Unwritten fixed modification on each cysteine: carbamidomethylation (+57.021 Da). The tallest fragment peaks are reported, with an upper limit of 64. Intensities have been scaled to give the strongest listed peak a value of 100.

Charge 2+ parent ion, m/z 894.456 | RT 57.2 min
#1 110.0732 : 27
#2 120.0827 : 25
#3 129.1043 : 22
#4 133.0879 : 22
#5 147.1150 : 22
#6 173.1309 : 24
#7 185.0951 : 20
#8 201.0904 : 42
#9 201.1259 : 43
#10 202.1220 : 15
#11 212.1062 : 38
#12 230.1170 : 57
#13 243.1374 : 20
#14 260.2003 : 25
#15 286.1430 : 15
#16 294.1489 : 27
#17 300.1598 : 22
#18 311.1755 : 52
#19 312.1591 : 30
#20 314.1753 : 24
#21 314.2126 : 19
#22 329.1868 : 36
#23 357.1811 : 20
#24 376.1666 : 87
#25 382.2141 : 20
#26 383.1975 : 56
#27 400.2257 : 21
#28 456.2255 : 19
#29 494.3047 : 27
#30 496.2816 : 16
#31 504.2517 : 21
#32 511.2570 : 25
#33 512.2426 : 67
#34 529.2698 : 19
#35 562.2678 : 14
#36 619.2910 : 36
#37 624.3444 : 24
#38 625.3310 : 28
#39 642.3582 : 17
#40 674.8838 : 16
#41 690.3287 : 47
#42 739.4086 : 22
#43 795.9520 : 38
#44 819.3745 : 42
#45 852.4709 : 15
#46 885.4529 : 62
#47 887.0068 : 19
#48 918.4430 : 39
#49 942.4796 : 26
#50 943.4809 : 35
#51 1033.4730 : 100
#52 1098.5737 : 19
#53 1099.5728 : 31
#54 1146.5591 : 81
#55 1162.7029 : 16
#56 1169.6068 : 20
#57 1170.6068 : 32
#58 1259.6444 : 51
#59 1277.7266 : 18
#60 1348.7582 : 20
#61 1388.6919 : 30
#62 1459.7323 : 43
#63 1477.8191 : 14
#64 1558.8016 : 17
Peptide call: QTVAELIDVEAGSVHGY (99%)
Modifications: none | Molecular formula: C78H122N20O28 | Theoretical neutral mass: 1786.8737 Da | Bond coverage: 12 of 16 | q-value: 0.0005 | Peptide ends: one end was not made by the enzyme
Fragment annotation: [(376.1666, "y3 +HGY"), (562.2678, "y5 +SV"), (619.2910, "y6 +G"), (690.3287, "y7 +A"), (819.3745, "y8 +E"), (918.4430, "y9 +V"), (1033.4730, "y10 +D"), (1146.5591, "y11 +I"), (1259.6444, "y12 +L"), (1388.6919, "y13 +E"), (1459.7323, "y14 +A"), (1558.8016, "y15 +V"), (230.1170, "b2 +QT"), (329.1868, "b3 +V"), (400.2257, "b4 +A"), (529.2698, "b5 +E"), (642.3582, "b6 +L"), (1098.5737, "b10"), (1169.6068, "b11 +A"), (212.1062, "b2-18"), (311.1755, "b3-18"), (312.1591, "b3-17"), (382.2141, "b4-18"), (383.1975, "b4-17"), (511.2570, "b5-18"), (512.2426, "b5-17"), (624.3444, "b6-18"), (625.3310, "b6-17"), (202.1220, "a2"), (885.4529, "p-18^2"), (173.1309, "int(TV-28)"), (201.0904, "int(AE)"), (201.1259, "int(TV)"), (243.1374, "int(EL)"), (300.1598, "int(VAE)"), (314.1753, "int(AEL)"), (357.1811, "int(VEAG)"), (110.0732, "H immonium")]

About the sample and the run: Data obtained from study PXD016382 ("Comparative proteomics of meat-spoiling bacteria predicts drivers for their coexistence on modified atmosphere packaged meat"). Sample conditions: material: bacterial cells; medium: meat simulation medium; time: exponential growth phase. The sample was digested using trypsin. MS instrument: Q Exactive HF-X | fragmentation: HCD.